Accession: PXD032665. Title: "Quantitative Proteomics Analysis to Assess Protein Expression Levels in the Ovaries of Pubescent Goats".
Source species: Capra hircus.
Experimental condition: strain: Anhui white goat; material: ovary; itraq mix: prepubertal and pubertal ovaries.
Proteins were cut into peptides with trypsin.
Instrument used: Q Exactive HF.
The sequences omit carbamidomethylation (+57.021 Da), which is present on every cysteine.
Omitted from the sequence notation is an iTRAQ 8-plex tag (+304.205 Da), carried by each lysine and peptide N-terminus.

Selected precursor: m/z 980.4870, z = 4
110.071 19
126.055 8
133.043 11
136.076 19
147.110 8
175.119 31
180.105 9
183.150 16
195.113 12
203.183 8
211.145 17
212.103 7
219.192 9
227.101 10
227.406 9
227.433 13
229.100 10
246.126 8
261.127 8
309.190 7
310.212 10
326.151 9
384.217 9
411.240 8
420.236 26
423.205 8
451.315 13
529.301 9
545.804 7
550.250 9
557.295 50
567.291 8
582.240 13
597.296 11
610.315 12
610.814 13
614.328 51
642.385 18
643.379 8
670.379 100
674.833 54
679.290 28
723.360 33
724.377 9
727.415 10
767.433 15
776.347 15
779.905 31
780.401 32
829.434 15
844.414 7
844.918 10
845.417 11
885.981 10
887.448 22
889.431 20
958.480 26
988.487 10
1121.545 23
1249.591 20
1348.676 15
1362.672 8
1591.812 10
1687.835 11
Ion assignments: 175.12 y1; 614.33 y5; 727.42 y6; 887.45 y7; 958.48 y8; 1121.55 y9; 1249.59 y10; 1362.67 y11; 1687.84 y14; 844.41 y14++; 420.24 b1; 557.30 b2; 670.38 b3; 767.43 b4; 384.22 b4++; 545.80 b7++; 610.32 b8++; 1348.68 b9; 674.83 b9++; 723.36 b10++; 779.91 b11++; 829.43 b12++; 885.98 b13++; 597.30 y5-NH3; 529.30 a2; 642.39 a3; 183.15 internal LP-CO; 195.11 internal PP; 211.15 internal LP; 212.10 internal PN; 227.10 internal PE; 229.10 internal PM; 261.13 internal LM(+15.99); 310.21 internal PLV; 326.15 internal PPM; 423.21 internal PPPM; 550.25 internal PPPEE; 567.29 internal PPMIQ; 582.24 internal PPEEE; 679.29 internal PPPEEE; 110.07 H immonium; 133.04 C(cam) immonium; 136.08 Y immonium; 610.81 b8++ isotope; 780.40 b11++ isotope; 844.92 y14++ isotope; 845.42 y14++ 2nd isotope
Rank 1: DHLPPPEEEPLVLM(+15.99)CGPPPMIQYACLPNLDR, probability 90% / DHLPPPEEEPLVLMCGPPPM(+15.99)IQYACLPNLDR, probability 5%
Same sequence; the site is what is uncertain.
Calculated monoisotopic mass: 3917.9131 Da
Precursor mass error: +1.5 ppm
Share of listed intensity explained: 84%
From protein: NADH-cytochrome b5 reductase (LOC102173645, A0A452E0L8)
Residues whose order the peaks leave open: P5-E7, M14-P17, P18-M20, P27-D30